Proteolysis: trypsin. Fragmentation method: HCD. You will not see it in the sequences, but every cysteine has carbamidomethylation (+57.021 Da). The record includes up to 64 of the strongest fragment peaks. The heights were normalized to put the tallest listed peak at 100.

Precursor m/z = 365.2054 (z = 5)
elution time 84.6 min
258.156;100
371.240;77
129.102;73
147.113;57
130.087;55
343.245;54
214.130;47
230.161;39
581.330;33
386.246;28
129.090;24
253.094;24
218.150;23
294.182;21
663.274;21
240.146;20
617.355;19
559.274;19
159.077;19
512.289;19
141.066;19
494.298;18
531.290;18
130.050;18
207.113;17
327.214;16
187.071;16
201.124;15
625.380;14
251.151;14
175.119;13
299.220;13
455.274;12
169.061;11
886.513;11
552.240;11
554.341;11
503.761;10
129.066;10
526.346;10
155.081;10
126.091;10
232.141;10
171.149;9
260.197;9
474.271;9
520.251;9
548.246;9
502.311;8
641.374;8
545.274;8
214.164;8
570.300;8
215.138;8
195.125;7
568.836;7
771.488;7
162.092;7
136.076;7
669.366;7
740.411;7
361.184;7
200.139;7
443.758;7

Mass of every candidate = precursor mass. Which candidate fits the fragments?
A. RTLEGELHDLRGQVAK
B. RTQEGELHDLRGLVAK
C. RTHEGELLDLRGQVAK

Answer: A, RTLEGELHDLRGQVAK.

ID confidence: almost certain
Peaks accounted for:
* 147.11 = y1
* 218.15 = y2
* 771.49 = y7
* 386.25 = y7++
* 886.51 = y8
* 443.76 = y8++
* 512.29 = y9++
* 568.84 = y10++
* 258.16 = b2
* 371.24 = b3
* 129.10 = y1-H2O
* 130.09 = y1-NH3
* 200.14 = y2-H2O
* 201.12 = y2-NH3
* 641.37 = y6-NH3
* 240.15 = b2-H2O
* 230.16 = a2
* 343.25 = a3
* 159.08 = internal-EG-CO
* 169.06 = internal-EG-H2O
* 187.07 = internal-EG
* 214.13 = internal-RG
* 215.14 = internal-TL
* 251.15 = internal-LH
* 253.09 = internal-HD
* 327.21 = internal-LRG
* 455.27 = internal-LRGQ